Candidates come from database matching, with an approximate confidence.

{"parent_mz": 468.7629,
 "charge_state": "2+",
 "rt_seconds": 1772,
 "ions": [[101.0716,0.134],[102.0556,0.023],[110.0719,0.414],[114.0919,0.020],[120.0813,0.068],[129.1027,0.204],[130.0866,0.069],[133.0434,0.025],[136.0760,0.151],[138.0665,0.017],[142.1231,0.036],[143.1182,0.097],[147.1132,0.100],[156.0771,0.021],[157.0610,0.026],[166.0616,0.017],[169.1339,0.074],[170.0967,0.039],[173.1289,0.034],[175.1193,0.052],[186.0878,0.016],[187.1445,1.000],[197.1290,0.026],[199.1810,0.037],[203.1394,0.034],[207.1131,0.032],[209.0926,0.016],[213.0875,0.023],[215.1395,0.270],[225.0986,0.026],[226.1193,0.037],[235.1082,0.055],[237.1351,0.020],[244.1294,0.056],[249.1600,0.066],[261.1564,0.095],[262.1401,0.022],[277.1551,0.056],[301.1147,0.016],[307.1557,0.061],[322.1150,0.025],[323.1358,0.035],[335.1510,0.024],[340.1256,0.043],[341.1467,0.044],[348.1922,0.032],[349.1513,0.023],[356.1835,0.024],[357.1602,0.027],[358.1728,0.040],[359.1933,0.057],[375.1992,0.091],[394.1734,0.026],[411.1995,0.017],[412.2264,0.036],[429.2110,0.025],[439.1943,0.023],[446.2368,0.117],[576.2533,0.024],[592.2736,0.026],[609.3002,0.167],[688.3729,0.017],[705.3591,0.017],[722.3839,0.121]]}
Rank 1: TLIYANNK (prob. 0.99)
Molecular formula: C42H69N11O13
Error: +3.9 ppm
Bonds covered: 6 of 7
Measured neutral mass: 935.511 Da
Labelled peaks: {"a2": 187.1445, "b2": 215.1395, "y1-18": 129.1027, "y5": 609.3002, "immonium Y": 136.0760, "y6": 722.3839, "y4": 446.2368, "y1": 147.1132, "y2": 261.1564, "y3": 375.1992, "y1-17": 130.0866, "IY-28 internal": 249.1600, "y2-17": 244.1294, "IY internal": 277.1551, "YA internal": 235.1082, "y3-17": 358.1728, "IYA internal": 348.1922, "YA-28 internal": 207.1131, "b2-18": 197.1290, "y5-17": 592.2736, "y4-17": 429.2110, "YAN internal": 349.1513, "y6-17": 705.3591, "AN internal": 186.0878}

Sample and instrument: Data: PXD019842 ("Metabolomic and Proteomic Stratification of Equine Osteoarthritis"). Derived from Equus caballus. Enzymatic digestion was performed using trypsin. The instrument in this experiment was Q Exactive.